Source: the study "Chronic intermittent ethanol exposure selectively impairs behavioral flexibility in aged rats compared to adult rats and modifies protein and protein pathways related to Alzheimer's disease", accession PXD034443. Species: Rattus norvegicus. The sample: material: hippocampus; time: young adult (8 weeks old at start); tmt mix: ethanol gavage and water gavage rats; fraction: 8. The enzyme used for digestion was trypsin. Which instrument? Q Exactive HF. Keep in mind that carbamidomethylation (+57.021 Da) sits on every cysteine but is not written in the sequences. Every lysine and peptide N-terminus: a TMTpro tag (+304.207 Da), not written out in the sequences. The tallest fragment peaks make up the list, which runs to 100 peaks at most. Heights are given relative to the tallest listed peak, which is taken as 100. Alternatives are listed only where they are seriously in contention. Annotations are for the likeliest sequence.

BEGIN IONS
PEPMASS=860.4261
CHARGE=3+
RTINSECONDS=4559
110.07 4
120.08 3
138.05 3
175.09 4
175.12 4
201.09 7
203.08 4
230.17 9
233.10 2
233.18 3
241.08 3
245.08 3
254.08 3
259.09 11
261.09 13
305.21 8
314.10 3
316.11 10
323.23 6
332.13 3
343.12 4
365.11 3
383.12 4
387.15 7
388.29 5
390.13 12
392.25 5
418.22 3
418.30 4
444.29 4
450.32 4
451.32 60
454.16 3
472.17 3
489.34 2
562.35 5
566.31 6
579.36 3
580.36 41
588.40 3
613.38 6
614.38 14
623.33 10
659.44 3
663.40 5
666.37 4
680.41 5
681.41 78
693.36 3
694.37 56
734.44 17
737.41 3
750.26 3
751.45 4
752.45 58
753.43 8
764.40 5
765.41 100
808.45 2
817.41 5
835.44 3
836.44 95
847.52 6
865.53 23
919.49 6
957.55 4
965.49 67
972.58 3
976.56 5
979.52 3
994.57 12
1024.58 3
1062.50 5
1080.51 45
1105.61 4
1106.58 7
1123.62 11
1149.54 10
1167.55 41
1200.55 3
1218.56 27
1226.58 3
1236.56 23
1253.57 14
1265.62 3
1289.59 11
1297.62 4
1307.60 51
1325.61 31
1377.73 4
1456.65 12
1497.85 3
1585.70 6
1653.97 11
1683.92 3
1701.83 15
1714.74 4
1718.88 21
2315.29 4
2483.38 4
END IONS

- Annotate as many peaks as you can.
  451.32 → y1 +K
580.36 → y2 +E
681.41 → y3 +T
752.45 → y4 +A
865.53 → y5 +L
994.57 → y6 +E
1123.62 → y7 +E
392.25 → b1 +S
566.31 → b3 +SS
623.33 → b4 +G
694.37 → b5 +A
765.41 → b6 +A
836.44 → b7 +A
965.49 → b8 +E
1080.51 → b9 +D
1167.55 → b10 +S
1325.61 → b12 +SA
1456.65 → b13 +M
1585.70 → b14 +E
1714.74 → b15 +E
562.35 → y2-H2O
663.40 → y3-H2O
734.44 → y4-H2O
847.52 → y5-H2O
976.56 → y6-H2O
1105.61 → y7-H2O
1106.58 → y7-NH3
1062.50 → b9-H2O
1149.54 → b10-H2O
1236.56 → b11-H2O
1307.60 → b12-H2O
666.37 → a5
737.41 → a6
808.45 → a7
1297.62 → a12
175.09 → internal AM-CO
201.09 → internal AE
203.08 → internal AM
233.10 → internal ME-CO
241.08 → internal EE-H2O
245.08 → internal ED
259.09 → internal EE
261.09 → internal ME
316.11 → internal AED
332.13 → internal AME
387.15 → internal AAED
390.13 → internal MEE
305.21 → intact tag

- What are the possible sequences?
  SSSGAAAEDSSAMEELATEK
P(correct): 99%

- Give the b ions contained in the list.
  b1, b3, b4, b5, b6, b7, b8, b9, b10, b12, b13, b14 and b15.